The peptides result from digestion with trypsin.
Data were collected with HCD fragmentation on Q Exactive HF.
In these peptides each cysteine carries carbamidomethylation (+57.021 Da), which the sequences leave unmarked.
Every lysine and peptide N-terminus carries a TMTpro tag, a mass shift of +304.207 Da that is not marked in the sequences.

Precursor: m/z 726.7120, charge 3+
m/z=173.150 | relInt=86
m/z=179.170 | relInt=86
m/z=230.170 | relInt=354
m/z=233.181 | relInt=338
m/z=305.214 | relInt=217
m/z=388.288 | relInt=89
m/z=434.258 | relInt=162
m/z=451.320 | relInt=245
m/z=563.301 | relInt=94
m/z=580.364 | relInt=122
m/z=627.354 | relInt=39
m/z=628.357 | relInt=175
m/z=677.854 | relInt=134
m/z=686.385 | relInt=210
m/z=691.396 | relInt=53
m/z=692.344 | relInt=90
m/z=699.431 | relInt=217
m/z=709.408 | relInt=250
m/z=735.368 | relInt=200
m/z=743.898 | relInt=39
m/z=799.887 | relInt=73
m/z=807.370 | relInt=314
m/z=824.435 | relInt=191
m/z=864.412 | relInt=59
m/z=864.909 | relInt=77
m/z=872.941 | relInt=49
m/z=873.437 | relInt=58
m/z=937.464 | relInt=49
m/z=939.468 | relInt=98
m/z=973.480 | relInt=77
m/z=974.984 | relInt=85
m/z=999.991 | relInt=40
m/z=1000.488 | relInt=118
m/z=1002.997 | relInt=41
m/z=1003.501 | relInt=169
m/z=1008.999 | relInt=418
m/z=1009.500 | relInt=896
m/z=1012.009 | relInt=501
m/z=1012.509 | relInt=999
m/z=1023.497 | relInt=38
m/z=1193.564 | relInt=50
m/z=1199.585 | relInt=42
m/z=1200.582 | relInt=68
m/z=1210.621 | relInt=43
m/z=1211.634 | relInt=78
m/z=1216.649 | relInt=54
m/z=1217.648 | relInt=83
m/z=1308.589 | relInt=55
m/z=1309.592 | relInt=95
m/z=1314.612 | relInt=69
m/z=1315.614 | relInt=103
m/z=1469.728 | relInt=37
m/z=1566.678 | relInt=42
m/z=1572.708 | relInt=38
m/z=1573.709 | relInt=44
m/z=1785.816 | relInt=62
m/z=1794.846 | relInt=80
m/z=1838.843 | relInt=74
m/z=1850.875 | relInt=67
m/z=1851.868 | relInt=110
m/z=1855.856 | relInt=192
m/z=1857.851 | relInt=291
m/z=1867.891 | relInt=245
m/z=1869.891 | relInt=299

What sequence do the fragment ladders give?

Charge 3+ and m/z 726.7120 put the neutral mass of the precursor at 2177.114 Da.

y fragments, read from the C-terminus, starting with one water and one proton (19.018):
y1 451.320: +432.302 = K(+304.21)
y2 580.364: +129.044 = E
y3 709.408: +129.044 = E
y4 824.435: +115.027 = D
y5 939.468: +115.033 = D
Subtract the last y ion from the whole peptide (MH+): 1238.65 = unidentified residues

b series from the N-terminal end, starting value H+ (1.007):
b1 434.258: +433.251 = E with the terminal +304.21
b2 563.301: +129.043 = E
b3 692.344: +129.043 = E
b4 807.370: +115.026 = D
b ion 1469.728: +662.358 = unidentified residues
MH+ less water exceeds the last b ion by 690.38, corresponding to unidentified residues

Between the cleavages of b 807.370 and y 939.468, by the precursor mass: 432.29 = K(+304.21)

So the match is EEEDKDDEEK, and its mass works out to 2177.116 Da.

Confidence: 0.99
Peak annotations: 305.214 = whole tag | 434.258 = b1 | 451.320 = y1 | 563.301 = b2 | 580.364 = y2 | 677.854 = b6²⁺ | 686.385 = y6²⁺ | 691.396 = y3-H2O | 692.344 = b3 | 709.408 = y3 | 735.368 = b7²⁺ | 743.898 = y7²⁺ | 799.887 = b8²⁺ | 807.370 = b4 | 824.435 = y4 | 864.412 = b9²⁺ | 864.909 = b9²⁺ isotope | 872.941 = y9²⁺ | 873.437 = y9²⁺ isotope | 939.468 = y5 | 1469.728 = b7